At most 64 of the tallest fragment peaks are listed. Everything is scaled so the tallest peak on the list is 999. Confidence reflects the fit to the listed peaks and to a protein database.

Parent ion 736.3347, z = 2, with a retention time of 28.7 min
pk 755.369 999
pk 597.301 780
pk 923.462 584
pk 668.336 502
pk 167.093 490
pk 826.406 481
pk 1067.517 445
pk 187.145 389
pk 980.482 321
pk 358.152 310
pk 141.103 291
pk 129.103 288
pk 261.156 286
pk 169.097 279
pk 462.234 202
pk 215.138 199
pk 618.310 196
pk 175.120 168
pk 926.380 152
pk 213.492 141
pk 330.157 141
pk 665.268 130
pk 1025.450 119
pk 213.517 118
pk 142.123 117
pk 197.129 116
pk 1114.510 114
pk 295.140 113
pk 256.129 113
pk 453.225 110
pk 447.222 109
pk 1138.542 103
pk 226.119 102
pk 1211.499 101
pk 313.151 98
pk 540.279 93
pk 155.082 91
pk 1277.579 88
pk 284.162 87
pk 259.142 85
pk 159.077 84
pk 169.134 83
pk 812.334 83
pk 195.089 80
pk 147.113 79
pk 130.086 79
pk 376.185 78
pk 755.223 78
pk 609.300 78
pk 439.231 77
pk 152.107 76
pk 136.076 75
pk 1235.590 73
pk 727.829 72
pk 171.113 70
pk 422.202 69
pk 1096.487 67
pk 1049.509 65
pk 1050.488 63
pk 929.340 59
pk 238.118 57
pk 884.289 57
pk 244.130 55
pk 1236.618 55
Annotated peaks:
  129.103 y1-18
  130.086 y1-17
  136.076 immonium Y
  147.113 y1
  167.093 a1
  244.130 y2-17
  261.156 y2
  330.157 a2
  358.152 b2
  376.185 y3
  447.222 y4
  665.268 b5
  727.829 parent-17^2
  812.334 b6
  926.380 b7
  1025.450 b8
  1096.487 b9
  1114.510 y10
  1211.499 b10
  1277.579 y11
Possible identities:
- H(+57.02)YSGYFNVADNK (prob. 80%)
- (+57.02)-HYSGYFNVADNK (prob. 5%)
Positional isomers that this scan does not fully resolve.
Source protein: Carboxypeptidase (ctsa, Q6PHJ3) | Position in protein: 38-49 | Protein's organism: Danio rerio | Measured neutral mass: 1470.655 Da

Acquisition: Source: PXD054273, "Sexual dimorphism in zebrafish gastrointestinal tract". Sample from Danio rerio. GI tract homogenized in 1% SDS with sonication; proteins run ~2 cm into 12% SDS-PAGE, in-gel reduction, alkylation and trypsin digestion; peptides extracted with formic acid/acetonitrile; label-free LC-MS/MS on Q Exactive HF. The sample: material: gastrointestinal tract. Protease: trypsin. MS/MS on Q Exactive HF, fragmentation by HCD.